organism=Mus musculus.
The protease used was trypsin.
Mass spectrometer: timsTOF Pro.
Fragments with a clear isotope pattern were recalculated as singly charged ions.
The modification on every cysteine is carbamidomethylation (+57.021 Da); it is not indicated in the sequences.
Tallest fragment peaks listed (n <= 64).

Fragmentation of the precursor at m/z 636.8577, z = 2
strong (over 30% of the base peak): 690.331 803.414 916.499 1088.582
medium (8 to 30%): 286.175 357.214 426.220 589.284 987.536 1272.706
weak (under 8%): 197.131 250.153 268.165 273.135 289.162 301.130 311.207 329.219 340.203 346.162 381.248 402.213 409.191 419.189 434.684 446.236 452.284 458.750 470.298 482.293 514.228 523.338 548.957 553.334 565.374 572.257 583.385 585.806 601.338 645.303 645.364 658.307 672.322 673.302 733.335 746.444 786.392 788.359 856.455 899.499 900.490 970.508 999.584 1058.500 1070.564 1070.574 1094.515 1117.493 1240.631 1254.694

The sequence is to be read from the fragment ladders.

For the precursor at m/z 636.8577 in charge state 2+, the neutral mass is 1271.701 Da.

y-ion ladder, read starting at the C-terminus, from H2O plus a proton (19.018):
y2 289.162: +270.144 = maybe N + R; order not shown
y3 426.220: +137.058 = H
y4 589.284: +163.064 = Y
y5 690.331: +101.047 = T
y6 803.414: +113.083 = L/I
y7 916.499: +113.085 = L/I
y8 987.536: +71.037 = A
y9 1088.582: +101.046 = T
From the final y ion to the full peptide (MH+): 184.13 = maybe A + L/I; order not shown

Reading the b ions from the N-terminus, with a proton (1.007) as the start:
b(n) 286.175: +285.168 = maybe V + W; order not shown
b(n) 357.214: +71.039 = A
b(n) 470.298: +113.084 = L/I
b(n) 583.385: +113.087 = L/I

Combined: <gap 184.13>TALLTYH<gap 270.144>. These steps give only the mass of each gap. Leu and Ile weigh the same, so both are written L.

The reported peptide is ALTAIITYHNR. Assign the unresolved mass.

- AL: calculated 184.121, observed 184.13
- NR: calculated 270.144, observed 270.144
Peptide mass: 1271.699 Da (calculated).

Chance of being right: 0.99
Peak labels: 268.165 -> b3-H2O, 273.135 -> internal YH-CO, 286.175 -> b3, 289.162 -> y2, 301.130 -> internal YH, 329.219 -> a4, 357.214 -> b4, 402.213 -> y6^2+, 409.191 -> y3-NH3, 426.220 -> y3, 452.284 -> b5-H2O, 458.750 -> y7^2+, 470.298 -> b5, 565.374 -> b6-H2O, 572.257 -> y4-NH3, 583.385 -> b6, 589.284 -> y4, 601.338 -> y10^2+, 672.322 -> y5-H2O, 673.302 -> y5-NH3, 690.331 -> y5, 786.392 -> y6-NH3, 803.414 -> y6, 916.499 -> y7, 970.508 -> y8-NH3, 987.536 -> y8, 1070.574 -> y9-H2O, 1088.582 -> y9, 1272.706 -> parent